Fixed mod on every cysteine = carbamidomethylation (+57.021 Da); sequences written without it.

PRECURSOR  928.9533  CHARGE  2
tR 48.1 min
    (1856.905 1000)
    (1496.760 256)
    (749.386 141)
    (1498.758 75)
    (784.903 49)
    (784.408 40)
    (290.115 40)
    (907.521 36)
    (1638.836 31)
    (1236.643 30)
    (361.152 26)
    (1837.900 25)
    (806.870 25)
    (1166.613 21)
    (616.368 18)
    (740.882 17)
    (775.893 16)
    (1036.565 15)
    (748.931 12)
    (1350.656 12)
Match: SMAAPYAEEYKEQLVK
Probability correct: 90%
Other candidates: none
PTMs: none; Elemental formula: C83H129N19O27S; Error: -5.7 ppm; Cleavages seen: 7 of 15; Protein: Apolipoprotein A-I (LOC113077258, A0A6P6N8U2); Observed mass: 1855.892 Da; Order not shown by the fragments: S1-M2, P5-Y6, A7-E8, Y10-K11, E12-K16
Labelled peaks: b3 = 290.12 | b4 = 361.15 | y5 = 616.37 | y13-NH3 2+ = 775.89 | y13 2+ = 784.41 | y7 = 907.52 | y8 = 1036.57 | y10 = 1236.64 | y12 = 1496.76 | y14 = 1638.84 | prec = 1856.91

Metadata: Digestion protease: trypsin. Data acquired on timsTOF Pro.